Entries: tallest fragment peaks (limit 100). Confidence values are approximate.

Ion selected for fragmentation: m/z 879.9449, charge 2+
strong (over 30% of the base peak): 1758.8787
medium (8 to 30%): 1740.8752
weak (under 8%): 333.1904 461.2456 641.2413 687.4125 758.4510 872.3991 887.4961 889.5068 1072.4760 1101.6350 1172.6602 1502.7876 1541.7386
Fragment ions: y3 +ASR at 333.19; y4 +Q at 461.25; y6 +LL at 687.41; y7 +A at 758.45; y8 +E at 887.50; y9 +K[hydroxyisobutyryl] at 1101.64; y10 +A at 1172.66; b7 at 872.40; b9 +EA at 1072.48; b6-NH3 at 641.24; precursor at 1758.88
Top hit: QEAEEAK[hydroxyisobutyryl]EALLQASR
Match confidence: 40%

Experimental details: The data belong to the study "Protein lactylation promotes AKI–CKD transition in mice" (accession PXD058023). Species: Mus musculus. Recorded for this sample: material: kidney. Proteins were proteolysed with trypsin. These spectra were measured on timsTOF Pro. Where isotope peaks gave a fragment's charge, it was converted to its singly charged m/z.